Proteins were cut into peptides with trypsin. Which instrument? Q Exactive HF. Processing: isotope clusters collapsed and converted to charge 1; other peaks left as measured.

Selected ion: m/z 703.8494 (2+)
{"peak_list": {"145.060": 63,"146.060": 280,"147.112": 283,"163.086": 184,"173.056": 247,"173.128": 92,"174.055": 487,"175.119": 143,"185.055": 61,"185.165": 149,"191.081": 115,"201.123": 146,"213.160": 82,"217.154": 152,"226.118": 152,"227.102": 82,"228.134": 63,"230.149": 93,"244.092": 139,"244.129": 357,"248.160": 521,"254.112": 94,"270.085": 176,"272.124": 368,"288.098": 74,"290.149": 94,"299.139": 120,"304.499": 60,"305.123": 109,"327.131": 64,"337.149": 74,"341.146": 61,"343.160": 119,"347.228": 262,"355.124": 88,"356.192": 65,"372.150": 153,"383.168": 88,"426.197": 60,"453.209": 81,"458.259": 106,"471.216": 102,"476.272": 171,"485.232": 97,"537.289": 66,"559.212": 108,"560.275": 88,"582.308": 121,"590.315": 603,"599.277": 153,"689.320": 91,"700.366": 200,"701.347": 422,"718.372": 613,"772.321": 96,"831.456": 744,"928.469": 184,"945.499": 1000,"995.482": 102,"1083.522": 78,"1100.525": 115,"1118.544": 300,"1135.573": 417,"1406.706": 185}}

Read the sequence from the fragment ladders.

Precursor neutral mass is 1405.684 Da (m/z 703.8494, charge state 2+).

Starting from water plus a proton (19.018), the y series reads from the C-terminus:
y1 147.112: +128.094 = K
y2 248.160: +101.048 = T
y3 347.228: +99.068 = V
y4 476.272: +129.044 = E
y5 590.315: +114.043 = N
y6 718.372: +128.057 = Q
y7 831.456: +113.084 = L/I
y8 945.499: +114.043 = N
y9 1135.573: +190.074 = W(+3.99)
Remaining mass between the last y ion and MH+: 271.12 = a gap (could be D + R, in either order)

From a start of one proton (1.007), the b ions read from the N-terminal end:
b2 173.056: +172.049 = a gap (could be D + G, in either order)
b3 272.124: +99.068 = V
b? 689.320: +417.196 = an unresolved gap

The steps fix {172.049}VW(+3.99)NLQNEVTK, where a mass stands for residues that they leave open. Each L may be isoleucine.

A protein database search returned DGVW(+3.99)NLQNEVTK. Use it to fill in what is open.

172.049: DG, 172.048 by calculation
Calculated mass 1405.684 Da; observed 1405.684 Da.

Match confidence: good
Annotation: 145.060 (a2) | 147.112 (y1) | 173.056 (b2) | 173.128 (internal VT-CO) | 201.123 (internal VT) | 228.134 (internal NL) | 230.149 (y2-H2O) | 244.092 (internal NE) | 244.129 (a3) | 248.160 (y2) | 254.112 (b3-H2O) | 272.124 (b3) | 290.149 (internal VW(+3.99)) | 305.123 (internal W(+3.99)N) | 343.160 (internal NEV) | 347.228 (y3) | 356.192 (internal NLQ) | 372.150 (internal QNE) | 458.259 (y4-H2O) | 471.216 (internal QNEV) | 476.272 (y4) | 485.232 (internal LQNE) | 559.212 (b5-NH3) | 590.315 (y5) | 689.320 (b6) | 700.366 (y6-H2O) | 701.347 (y6-NH3) | 718.372 (y6) | 831.456 (y7) | 928.469 (y8-NH3) | 945.499 (y8) | 1118.544 (y9-NH3) | 1135.573 (y9)